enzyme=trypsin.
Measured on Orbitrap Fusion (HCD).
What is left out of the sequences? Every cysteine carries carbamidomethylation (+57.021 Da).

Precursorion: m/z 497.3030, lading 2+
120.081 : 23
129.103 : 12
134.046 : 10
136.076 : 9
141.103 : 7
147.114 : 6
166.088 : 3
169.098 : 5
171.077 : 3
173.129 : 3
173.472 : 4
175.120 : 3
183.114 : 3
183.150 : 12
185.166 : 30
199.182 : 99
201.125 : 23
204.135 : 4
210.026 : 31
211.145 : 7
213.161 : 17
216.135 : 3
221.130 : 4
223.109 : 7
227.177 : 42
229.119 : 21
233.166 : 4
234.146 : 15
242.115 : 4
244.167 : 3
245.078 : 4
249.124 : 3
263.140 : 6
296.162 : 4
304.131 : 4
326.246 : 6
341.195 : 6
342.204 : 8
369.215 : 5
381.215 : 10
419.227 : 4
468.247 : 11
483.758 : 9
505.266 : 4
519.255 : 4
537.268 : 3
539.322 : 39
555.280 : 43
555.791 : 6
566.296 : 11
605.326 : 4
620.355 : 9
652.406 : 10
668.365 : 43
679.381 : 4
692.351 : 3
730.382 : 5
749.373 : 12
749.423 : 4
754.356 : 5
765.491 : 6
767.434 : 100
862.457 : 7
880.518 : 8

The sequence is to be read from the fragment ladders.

Charge 2+ and m/z 497.3030 put the neutral mass of the precursor at 992.591 Da.

Here is the y series, read from the C-terminus and starting from water plus a proton (19.018):
y1 147.114: +128.096 = K
y2 234.146: +87.032 = S
y3 381.215: +147.069 = F
y4 468.247: +87.032 = S
y5 555.280: +87.033 = S
y6 668.365: +113.085 = L/I
y7 767.434: +99.069 = V
y8 880.518: +113.084 = L/I
Difference between MH+ and the last y ion: 113.08 = L/I

b series, read from the N-terminus, starting from a proton (1.007):
b2 227.177: +226.170 = a mass that would fit L/I + L/I
b3 326.246: +99.069 = V

Matched to LIVISSFSK, 992.591 Da calc. Caveat: nothing in these steps tells L from I.

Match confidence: 0.99
Explained peaks:
- y1, 147.114
- y2, 234.146
- y3, 381.215
- y4, 468.247
- y5, 555.280
- y6, 668.365
- y7, 767.434
- y8, 880.518
- b2, 227.177
- b3, 326.246
- y1-H2O, 129.103
- y2-H2O, 216.135
- y5-H2O, 537.268
- y7-H2O, 749.423
- a2, 199.182
- internal IS-CO, 173.129
- internal IS-H2O, 183.114
- internal IV-CO, 185.166
- internal IS, 201.125
- internal IV, 213.161
- imm F, 120.081